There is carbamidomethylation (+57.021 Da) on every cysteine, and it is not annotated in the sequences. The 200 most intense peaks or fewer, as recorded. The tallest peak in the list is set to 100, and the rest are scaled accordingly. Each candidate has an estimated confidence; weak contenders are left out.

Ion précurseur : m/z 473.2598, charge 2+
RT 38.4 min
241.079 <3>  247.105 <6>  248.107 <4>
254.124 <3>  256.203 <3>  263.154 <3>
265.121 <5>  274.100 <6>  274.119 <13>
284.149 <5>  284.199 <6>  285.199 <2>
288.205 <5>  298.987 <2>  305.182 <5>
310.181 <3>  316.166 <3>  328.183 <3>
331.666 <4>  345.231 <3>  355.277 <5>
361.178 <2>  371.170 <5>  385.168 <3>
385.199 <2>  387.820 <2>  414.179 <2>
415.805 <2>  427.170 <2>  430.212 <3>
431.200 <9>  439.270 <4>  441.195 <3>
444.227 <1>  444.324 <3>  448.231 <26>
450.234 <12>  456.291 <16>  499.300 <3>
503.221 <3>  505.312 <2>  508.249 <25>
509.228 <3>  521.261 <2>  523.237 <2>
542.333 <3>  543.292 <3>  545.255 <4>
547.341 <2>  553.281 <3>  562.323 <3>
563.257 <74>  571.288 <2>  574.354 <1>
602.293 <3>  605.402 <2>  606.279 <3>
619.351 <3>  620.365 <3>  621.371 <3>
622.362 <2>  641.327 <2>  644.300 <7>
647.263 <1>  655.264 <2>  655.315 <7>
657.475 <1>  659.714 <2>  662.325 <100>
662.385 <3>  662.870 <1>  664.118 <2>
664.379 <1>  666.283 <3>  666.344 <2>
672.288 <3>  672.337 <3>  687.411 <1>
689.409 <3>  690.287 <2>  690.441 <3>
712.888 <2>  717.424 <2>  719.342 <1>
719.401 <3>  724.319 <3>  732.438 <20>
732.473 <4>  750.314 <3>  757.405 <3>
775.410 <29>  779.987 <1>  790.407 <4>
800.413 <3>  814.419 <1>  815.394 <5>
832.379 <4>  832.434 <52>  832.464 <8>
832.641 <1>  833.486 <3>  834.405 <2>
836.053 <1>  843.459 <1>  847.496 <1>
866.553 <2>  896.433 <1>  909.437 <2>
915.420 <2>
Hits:
- LGLVDWSR | confident, 99%
PTMs: none
Formula: C43H68N12O12
Theoretical neutral mass: 944.5080 Da
Mass error: -3.1 ppm
Intensity explained: 50%
Protein match: Inositol transport ATP-binding protein IatA (iatA, A0A0H3C4W6)
Protein positions: 109-116
Species: Caulobacter vibrioides
Neutral mass: 944.505 Da
Peak assignments:
256.203 a3
274.119 int(WS)
284.199 b3
285.199 b3 iso1
331.666 y5^2+
431.200 y3-17
448.231 y3
563.257 y4
662.325 y5
757.405 y6-18
775.410 y6
814.419 y7-18
832.434 y7

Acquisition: Sample species: Caulobacter vibrioides NA1000. Experimental condition: strain: NA1000; medium: PYE. Protein digestion was performed with trypsin. What were the spectra measured on? timsTOF Pro.